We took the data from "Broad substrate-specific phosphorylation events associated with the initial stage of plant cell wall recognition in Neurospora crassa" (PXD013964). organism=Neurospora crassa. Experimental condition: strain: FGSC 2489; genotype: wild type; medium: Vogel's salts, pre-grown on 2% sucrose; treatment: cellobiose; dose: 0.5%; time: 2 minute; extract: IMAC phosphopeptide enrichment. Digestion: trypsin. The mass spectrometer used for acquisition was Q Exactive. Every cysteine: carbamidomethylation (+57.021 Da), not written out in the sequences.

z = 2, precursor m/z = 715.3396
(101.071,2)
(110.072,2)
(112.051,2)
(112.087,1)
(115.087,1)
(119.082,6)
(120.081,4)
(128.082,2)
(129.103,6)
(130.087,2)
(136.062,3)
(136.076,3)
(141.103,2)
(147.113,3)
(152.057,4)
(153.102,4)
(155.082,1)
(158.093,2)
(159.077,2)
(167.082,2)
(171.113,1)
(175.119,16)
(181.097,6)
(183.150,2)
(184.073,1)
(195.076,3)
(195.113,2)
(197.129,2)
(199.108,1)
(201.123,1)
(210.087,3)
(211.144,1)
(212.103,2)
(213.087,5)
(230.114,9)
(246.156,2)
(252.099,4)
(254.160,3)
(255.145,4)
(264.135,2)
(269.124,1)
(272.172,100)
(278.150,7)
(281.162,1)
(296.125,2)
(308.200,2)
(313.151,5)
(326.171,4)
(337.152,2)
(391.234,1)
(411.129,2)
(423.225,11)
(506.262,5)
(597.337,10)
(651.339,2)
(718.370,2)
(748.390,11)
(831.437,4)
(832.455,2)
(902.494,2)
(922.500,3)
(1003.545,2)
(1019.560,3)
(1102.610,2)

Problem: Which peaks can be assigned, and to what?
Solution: y1 +R = 175.119, y2 +P = 272.172, y5 +PLD = 597.337, y8 +PLD = 922.500, y9 +P = 1019.560, b2 +TQ = 230.114, b3 +T[Phospho] = 411.129, y1-NH3 = 158.093, y2-H2O = 254.160, y2-NH3 = 255.145, b2-H2O = 212.103, b2-NH3 = 213.087, b3-H3PO4 = 313.151, internal PL-CO = 183.150, internal PP = 195.113, internal PL = 211.144, internal PPL = 308.200, internal PLD = 326.171, internal PPLD = 423.225, internal PLDPLD = 651.339, imm Q = 101.071, imm R-NH3 = 112.087

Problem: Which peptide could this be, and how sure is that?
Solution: TQT[Phospho]PPLDPLDPR - 99%

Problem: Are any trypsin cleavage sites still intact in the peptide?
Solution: No, none.

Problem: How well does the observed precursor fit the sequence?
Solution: From the calculated m/z, 715.3398, an error of -0.3 ppm follows.